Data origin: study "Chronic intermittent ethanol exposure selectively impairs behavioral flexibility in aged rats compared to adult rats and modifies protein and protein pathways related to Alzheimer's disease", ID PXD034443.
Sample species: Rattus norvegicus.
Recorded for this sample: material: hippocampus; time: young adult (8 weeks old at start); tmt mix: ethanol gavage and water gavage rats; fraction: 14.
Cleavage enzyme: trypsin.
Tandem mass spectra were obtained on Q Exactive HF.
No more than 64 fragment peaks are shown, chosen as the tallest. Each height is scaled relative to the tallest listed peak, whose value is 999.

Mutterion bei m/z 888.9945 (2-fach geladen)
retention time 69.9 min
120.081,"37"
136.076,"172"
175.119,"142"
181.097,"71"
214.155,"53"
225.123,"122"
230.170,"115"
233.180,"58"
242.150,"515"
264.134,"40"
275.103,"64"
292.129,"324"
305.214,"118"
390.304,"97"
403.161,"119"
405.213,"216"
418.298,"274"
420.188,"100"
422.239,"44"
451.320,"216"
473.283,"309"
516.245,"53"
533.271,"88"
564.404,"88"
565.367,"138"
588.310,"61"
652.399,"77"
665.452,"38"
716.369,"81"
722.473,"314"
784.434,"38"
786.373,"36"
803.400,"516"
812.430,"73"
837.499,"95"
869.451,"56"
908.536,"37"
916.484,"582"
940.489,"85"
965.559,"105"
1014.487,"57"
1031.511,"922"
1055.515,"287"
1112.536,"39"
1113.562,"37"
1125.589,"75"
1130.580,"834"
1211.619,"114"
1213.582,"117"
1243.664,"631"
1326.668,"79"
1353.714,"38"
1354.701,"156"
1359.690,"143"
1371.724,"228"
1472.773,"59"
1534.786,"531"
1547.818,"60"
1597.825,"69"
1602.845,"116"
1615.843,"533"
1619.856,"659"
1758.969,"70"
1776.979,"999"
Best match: [TMTpro]-LFSC[Carbamidomethyl]GADGTLK[TMTpro]
How sure: 0.99
Theoretical neutral mass: 1775.9737 Da; Precursor error: +0.4 ppm; Intensity explained: 29%; Cleavages seen: 10 of 10; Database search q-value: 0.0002; Taxon: Rattus norvegicus; Order taken from the database: none
Identified fragments:
120.081,"37" "imm. F"
136.076,"172" "?"
175.119,"142" "?"
181.097,"71" "?"
214.155,"53" "?"
225.123,"122" "?"
230.170,"115" "?"
233.180,"58" "?"
242.150,"515" "?"
264.134,"40" "?"
275.103,"64" "?"
292.129,"324" "?"
305.214,"118" "tag ion"
390.304,"97" "a1+"
403.161,"119" "?"
405.213,"216" "?"
418.298,"274" "b1+"
420.188,"100" "?"
422.239,"44" "?"
451.320,"216" "y1+"
473.283,"309" "?"
516.245,"53" "?"
533.271,"88" "?"
564.404,"88" "y2+"
565.367,"138" "b2+"
588.310,"61" "?"
652.399,"77" "b3+"
665.452,"38" "y3+"
716.369,"81" "?"
722.473,"314" "y4+"
784.434,"38" "a4+"
786.373,"36" "?"
803.400,"516" "?"
812.430,"73" "b4+"
837.499,"95" "y5+"
869.451,"56" "b5+"
908.536,"37" "y6+"
916.484,"582" "?"
940.489,"85" "b6+"
965.559,"105" "y7+"
1014.487,"57" "?"
1031.511,"922" "?"
1055.515,"287" "b7+"
1112.536,"39" "b8+"
1113.562,"37" "?"
1125.589,"75" "y8+"
1130.580,"834" "?"
1211.619,"114" "?"
1213.582,"117" "b9+"
1243.664,"631" "?"
1326.668,"79" "b10+"
1353.714,"38" "?"
1354.701,"156" "?"
1359.690,"143" "y10+"
1371.724,"228" "?"
1472.773,"59" "?"
1534.786,"531" "?"
1547.818,"60" "?"
1597.825,"69" "?"
1602.845,"116" "?"
1615.843,"533" "?"
1619.856,"659" "?"
1758.969,"70" "?"
1776.979,"999" "prec+"